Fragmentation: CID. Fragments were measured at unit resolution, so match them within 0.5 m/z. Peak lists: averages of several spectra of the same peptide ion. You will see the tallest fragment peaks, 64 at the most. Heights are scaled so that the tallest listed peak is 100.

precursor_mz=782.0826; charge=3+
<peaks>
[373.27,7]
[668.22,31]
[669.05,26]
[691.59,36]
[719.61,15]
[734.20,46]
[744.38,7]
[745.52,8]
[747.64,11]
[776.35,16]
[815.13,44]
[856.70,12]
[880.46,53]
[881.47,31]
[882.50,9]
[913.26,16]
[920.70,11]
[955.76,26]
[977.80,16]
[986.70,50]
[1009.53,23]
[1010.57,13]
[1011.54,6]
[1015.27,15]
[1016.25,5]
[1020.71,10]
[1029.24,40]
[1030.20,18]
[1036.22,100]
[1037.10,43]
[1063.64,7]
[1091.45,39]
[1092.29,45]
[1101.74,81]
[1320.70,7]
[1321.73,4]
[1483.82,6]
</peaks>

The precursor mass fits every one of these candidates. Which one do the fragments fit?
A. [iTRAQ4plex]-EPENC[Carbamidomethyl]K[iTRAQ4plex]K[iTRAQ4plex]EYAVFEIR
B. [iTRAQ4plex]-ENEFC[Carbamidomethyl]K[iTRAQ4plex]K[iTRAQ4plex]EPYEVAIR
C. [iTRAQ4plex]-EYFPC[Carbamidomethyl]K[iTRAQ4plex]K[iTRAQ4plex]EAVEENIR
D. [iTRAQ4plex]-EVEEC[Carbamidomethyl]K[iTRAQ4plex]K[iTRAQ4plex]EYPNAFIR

Candidate D.

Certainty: 99%
Assignments: b2 (373.27) | b7 2+ (668.22) | precursor-H2O 3+ (776.35) | y7 (880.46) | y7 isotope (881.47) | y12-H2O 2+ (913.26) | b12 2+ (955.76) | y13-H2O 2+ (977.80) | y13 2+ (986.70) | y8 (1009.53) | y8 isotope (1010.57) | b13 2+ (1029.24) | y14 2+ (1036.22) | b6 (1063.64)